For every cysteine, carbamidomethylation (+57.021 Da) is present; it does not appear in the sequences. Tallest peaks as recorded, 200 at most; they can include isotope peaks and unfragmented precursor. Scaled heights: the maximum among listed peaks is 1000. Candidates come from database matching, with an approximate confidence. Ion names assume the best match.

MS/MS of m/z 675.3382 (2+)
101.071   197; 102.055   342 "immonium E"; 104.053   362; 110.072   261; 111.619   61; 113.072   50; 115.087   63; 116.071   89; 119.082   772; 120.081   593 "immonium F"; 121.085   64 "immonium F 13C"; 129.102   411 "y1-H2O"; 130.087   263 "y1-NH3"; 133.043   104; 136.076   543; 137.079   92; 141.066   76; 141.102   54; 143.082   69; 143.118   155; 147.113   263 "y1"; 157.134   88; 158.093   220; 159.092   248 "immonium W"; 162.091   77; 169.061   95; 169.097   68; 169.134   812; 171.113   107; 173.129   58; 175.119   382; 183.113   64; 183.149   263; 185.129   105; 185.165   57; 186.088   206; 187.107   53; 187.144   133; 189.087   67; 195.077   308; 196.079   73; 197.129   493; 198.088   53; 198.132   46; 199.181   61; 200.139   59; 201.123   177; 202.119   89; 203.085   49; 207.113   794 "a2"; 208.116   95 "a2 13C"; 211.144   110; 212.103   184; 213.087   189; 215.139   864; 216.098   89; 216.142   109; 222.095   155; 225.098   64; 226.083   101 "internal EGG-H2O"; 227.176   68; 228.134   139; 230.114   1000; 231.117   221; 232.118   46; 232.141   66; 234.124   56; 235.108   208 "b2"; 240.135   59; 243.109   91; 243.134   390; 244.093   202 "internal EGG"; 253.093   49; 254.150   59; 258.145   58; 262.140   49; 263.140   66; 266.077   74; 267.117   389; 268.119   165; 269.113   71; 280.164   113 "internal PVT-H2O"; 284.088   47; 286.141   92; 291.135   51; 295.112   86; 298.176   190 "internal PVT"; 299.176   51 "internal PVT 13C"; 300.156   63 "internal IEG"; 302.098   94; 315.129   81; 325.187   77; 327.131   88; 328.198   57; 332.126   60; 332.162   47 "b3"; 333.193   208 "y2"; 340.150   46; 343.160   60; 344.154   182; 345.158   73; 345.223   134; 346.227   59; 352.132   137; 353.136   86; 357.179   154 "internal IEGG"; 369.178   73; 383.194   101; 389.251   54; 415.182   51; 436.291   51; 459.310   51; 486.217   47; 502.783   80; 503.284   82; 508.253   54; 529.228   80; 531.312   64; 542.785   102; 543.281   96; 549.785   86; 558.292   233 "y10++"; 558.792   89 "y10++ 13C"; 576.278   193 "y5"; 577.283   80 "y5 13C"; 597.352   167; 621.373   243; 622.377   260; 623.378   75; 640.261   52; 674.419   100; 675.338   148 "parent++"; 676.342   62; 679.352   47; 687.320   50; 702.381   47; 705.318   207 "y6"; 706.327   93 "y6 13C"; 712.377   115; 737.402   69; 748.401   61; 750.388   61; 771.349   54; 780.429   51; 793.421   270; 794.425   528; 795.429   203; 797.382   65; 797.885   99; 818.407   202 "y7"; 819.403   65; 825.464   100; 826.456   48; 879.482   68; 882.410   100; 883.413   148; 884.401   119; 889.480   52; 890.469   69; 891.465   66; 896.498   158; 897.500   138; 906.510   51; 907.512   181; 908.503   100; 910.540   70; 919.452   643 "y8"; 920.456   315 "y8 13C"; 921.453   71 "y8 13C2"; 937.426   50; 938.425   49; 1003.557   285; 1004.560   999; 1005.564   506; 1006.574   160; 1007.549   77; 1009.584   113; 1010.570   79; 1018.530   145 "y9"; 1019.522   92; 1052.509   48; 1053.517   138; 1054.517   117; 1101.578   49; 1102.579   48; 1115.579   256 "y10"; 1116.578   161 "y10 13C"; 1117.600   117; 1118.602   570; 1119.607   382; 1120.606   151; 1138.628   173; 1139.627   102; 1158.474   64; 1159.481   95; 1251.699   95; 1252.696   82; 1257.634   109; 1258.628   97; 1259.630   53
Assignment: SFPVTIEGGEWK
Certainty: 0.99
PTMs: none
Formula: C63H92N14O19
Theoretical neutral mass: 1348.6663 Da
Error: -3.3 ppm
Matched intensity: 23%
Cleavages seen: 8 of 11
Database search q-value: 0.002

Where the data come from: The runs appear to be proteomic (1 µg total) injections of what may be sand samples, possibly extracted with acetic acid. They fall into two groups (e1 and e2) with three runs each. Enzymatic digestion was performed using trypsin. How were the ions fragmented? By HCD.